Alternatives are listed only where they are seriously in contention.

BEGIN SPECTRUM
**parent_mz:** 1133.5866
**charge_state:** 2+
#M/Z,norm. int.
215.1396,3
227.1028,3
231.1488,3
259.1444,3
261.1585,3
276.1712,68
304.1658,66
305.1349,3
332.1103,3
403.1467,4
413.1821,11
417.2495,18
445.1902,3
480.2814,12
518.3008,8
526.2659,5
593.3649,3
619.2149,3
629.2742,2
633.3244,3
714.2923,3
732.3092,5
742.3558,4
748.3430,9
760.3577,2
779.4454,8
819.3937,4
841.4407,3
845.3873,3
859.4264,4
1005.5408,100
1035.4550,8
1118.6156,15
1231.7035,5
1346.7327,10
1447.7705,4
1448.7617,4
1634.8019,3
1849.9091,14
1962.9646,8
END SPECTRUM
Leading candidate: [Carbamidomethyl]-VFITDDATDLIPEWLSFVK
ID confidence: 0.75
Competing matches: other, 0.25
Fragment assignments:
int. IT: 215.14
int. PE: 227.10
int. FI: 261.16
a2: 276.17
b2: 304.17
int. TDD: 332.11
int. TDDA: 403.15
int. PEW: 413.18
b3: 417.25
int. ITDD: 445.19
y4: 480.28
b4: 518.30
int. IPEW: 526.27
y5: 593.36
b5: 633.32
b6: 748.34
y6: 779.45
b7: 819.39
y8: 1005.54
b9: 1035.46
y9: 1118.62
y10: 1231.70
y11: 1346.73
y12: 1447.77
y12 iso1: 1448.76
y16: 1849.91

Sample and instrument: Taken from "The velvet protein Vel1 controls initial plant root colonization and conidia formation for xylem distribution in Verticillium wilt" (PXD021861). In terms of species, the sample is from Verticillium dahliae JR2. Recorded for this sample: strain: JR2; material: mycelium; medium: potato dextrose medium; time: 72 h growth; extract: GFP-Trap affinity pull-down. Cleavage enzyme: trypsin. The instrument used was Q Exactive HF. These are deconvoluted peaks, so an ion of higher charge, the precursor included, can appear at its 1+ m/z.